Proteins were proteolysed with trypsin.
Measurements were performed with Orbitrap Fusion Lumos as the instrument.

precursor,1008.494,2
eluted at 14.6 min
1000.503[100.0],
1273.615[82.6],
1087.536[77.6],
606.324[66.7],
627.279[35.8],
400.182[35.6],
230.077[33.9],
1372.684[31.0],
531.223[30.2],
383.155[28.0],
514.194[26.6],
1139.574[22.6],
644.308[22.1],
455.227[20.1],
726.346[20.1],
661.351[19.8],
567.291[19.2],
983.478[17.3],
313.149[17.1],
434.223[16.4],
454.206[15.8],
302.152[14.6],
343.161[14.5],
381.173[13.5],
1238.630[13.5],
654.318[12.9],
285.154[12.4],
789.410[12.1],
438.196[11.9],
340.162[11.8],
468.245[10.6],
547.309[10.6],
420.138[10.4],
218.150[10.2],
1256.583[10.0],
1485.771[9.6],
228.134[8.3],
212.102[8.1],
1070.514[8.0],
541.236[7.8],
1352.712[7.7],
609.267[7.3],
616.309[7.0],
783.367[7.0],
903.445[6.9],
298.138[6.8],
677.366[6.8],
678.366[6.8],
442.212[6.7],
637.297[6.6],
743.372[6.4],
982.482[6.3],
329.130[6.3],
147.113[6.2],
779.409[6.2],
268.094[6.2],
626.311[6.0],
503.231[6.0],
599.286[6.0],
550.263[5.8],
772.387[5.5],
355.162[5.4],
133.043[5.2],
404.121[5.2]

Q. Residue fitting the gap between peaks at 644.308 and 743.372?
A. The distance between the peaks is 99.064, which fits the residue mass of valine (V), 99.068.

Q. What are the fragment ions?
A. 147.11 = y1; 212.10 = internal PN; 218.15 = y2; 228.13 = internal NL; 230.08 = b2; 285.15 = internal NLG; 302.15 = internal LGM; 340.16 = internal PNQ; 343.16 = b3; 383.16 = b4-NH3; 400.18 = b4; 434.22 = y4; 454.21 = internal PNQN; 503.23 = a5; 514.19 = b5-NH3; 531.22 = b5; 547.31 = y5; 567.29 = internal PNQNL; 616.31 = a6; 627.28 = b6-NH3; 644.31 = b6; 654.32 = internal PNQNLS; 661.35 = y6; 726.35 = b7-NH3; 743.37 = b7; 772.39 = y7-NH3; 789.41 = y7; 903.45 = y8; 983.48 = y9-NH3; 1000.50 = y9; 1070.51 = y10-NH3; 1087.54 = y10; 1256.58 = y11-NH3; 1273.62 = y11; 1372.68 = y12; 1485.77 = y13

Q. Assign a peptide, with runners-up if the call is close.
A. DNLGMLVWSPNQNLSEAK (0.98)

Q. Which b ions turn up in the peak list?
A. b2, b3, b4, b5, b6 and b7.

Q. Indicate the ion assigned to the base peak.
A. The ion y9 accounts for m/z 1000.503: the last 9 residues (PNQNLSEAK), charge 1+.

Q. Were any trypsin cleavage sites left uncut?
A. None.